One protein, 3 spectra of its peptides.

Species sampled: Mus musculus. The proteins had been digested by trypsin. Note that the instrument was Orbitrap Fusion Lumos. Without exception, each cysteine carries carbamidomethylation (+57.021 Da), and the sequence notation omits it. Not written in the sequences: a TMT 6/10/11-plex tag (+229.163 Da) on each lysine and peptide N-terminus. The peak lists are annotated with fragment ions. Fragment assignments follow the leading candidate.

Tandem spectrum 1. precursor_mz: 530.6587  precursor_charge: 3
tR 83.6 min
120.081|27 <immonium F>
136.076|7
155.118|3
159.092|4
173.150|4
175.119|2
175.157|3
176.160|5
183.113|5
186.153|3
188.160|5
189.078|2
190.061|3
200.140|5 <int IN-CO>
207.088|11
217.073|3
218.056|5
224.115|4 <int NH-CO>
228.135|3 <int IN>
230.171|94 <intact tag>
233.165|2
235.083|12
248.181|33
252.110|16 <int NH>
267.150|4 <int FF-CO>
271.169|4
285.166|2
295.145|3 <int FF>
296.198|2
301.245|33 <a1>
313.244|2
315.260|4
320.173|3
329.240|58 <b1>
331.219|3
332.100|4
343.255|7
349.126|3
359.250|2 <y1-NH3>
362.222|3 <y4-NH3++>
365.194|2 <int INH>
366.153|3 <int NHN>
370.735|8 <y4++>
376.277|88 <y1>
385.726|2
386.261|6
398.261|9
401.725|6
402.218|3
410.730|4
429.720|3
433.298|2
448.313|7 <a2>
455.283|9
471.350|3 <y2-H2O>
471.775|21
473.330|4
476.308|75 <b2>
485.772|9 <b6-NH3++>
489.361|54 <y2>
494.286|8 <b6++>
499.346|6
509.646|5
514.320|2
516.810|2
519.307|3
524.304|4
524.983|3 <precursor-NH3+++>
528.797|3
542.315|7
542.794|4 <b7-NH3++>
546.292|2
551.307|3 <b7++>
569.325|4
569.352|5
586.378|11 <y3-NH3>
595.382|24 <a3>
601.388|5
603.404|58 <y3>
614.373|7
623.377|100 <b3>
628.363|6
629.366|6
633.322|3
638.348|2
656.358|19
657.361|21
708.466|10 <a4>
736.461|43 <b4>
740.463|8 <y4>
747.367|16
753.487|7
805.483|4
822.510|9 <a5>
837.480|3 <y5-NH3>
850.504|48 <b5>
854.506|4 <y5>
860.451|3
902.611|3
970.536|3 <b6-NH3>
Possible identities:
* VFFINHNIK - almost certain, 99%

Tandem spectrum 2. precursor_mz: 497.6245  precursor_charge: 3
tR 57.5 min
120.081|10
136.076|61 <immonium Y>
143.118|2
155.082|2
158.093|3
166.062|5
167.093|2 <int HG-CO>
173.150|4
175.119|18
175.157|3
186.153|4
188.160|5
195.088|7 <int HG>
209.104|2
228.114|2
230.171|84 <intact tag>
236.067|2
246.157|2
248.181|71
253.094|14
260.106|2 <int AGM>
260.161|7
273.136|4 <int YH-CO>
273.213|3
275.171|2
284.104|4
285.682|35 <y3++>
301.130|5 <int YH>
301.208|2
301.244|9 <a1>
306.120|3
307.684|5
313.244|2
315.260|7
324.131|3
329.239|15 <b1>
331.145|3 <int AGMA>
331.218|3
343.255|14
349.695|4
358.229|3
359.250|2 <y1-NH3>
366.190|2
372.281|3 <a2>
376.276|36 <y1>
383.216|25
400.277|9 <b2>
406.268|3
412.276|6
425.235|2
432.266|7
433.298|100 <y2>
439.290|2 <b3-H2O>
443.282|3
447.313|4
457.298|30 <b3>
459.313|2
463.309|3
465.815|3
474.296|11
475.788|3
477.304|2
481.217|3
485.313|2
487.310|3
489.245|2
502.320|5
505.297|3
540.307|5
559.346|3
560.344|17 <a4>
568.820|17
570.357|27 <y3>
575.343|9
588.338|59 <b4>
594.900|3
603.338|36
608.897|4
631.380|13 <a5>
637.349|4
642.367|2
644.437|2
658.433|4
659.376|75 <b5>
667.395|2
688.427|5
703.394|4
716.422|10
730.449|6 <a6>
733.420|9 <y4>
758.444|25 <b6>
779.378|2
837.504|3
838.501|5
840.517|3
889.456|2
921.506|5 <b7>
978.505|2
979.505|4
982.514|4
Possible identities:
* VAGMAVYHGK - almost certain, 99%

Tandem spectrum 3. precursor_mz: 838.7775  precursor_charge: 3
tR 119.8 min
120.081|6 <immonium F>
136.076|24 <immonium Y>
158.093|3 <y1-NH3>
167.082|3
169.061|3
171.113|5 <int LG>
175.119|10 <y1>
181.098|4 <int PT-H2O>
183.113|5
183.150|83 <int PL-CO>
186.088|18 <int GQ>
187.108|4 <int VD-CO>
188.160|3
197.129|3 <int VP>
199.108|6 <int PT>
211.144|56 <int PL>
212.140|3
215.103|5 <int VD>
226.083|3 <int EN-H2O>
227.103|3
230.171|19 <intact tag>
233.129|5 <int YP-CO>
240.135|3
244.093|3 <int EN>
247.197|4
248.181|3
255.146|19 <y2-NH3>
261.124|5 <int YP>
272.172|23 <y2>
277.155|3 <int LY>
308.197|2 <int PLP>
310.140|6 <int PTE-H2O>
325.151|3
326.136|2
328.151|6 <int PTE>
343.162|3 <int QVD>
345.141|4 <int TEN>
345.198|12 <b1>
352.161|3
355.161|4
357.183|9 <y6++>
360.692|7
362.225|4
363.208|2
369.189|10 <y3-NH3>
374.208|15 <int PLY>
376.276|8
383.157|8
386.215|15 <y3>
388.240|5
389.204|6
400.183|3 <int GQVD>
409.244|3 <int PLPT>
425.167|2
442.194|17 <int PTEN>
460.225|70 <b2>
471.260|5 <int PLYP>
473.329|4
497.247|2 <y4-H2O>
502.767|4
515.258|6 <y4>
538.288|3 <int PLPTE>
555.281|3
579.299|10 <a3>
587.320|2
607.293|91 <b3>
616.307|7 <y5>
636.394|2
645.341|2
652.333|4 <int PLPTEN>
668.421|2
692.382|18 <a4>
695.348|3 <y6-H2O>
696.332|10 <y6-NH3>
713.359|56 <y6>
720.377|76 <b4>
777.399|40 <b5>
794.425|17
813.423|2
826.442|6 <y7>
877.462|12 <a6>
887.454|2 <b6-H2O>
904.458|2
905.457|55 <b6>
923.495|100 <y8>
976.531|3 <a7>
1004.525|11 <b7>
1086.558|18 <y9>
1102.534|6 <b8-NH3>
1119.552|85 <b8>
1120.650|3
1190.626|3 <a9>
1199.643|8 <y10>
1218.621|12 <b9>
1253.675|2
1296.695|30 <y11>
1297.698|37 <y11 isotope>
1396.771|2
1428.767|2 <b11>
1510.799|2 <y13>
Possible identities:
* DDFLGQVDVPLYPLPTENPR - almost certain, 99%

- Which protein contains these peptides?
  E3 ubiquitin-protein ligase NEDD4 (Nedd4, P46935).

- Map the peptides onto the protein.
  DDFLGQVDVPLYPLPTENPR (159-178), VFFINHNIK (476-484), VAGMAVYHGK (628-637).

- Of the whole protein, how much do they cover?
  covered=39; length=887 residues; coverage=4%